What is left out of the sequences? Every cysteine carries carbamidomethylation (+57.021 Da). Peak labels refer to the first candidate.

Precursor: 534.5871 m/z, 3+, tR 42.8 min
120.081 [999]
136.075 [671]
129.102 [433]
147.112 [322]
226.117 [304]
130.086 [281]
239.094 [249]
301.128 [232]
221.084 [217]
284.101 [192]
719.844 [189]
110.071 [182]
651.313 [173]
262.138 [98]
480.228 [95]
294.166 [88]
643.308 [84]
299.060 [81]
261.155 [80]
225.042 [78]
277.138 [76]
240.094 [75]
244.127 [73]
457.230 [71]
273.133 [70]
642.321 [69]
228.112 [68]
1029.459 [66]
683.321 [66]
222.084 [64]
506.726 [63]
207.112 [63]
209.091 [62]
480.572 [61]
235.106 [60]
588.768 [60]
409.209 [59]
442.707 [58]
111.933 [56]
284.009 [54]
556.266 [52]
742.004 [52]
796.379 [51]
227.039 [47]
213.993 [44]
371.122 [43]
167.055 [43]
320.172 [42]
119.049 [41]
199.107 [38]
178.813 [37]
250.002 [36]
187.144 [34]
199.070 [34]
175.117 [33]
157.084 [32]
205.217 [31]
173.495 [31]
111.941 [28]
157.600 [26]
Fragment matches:
m/z 110.071: immonium H
m/z 120.081: immonium F
m/z 129.102: y(1)-H2O+
m/z 130.086: y(1)-NH3+
m/z 136.075: immonium Y
m/z 147.112: y(1)+
m/z 207.112: int. SF-CO
m/z 235.106: int. SF
m/z 244.127: y(2)-H2O+
m/z 262.138: y(2)+
m/z 273.133: a(2)+
m/z 294.166: int. HR
m/z 301.128: b(2)+
m/z 409.209: y(3)+
m/z 457.230: b(3)+
m/z 480.228: b(7)++
m/z 556.266: y(4)+
m/z 588.768: b(9)-NH3++
m/z 643.308: y(5)+
m/z 651.313: y(10)++
m/z 683.321: b(5)+
m/z 719.844: y(11)++
m/z 1029.459: b(8)-NH3+
Best candidate: YHRPEFESFFN(deam)K (90%)
Calculated mass: 1600.7310 Da; Error: +5.3 ppm; Explained intensity: 63%; Backbone bonds with an ion: 9 of 11; Protein: Ubiquitin carboxyl-terminal hydrolase 38 (USP38, Q8NB14); Stretches of unproven order: P4-E5, F6-E7

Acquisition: Sample from Homo sapiens. Peptides were produced with trypsin as the protease. MS/MS fragmentation: HCD.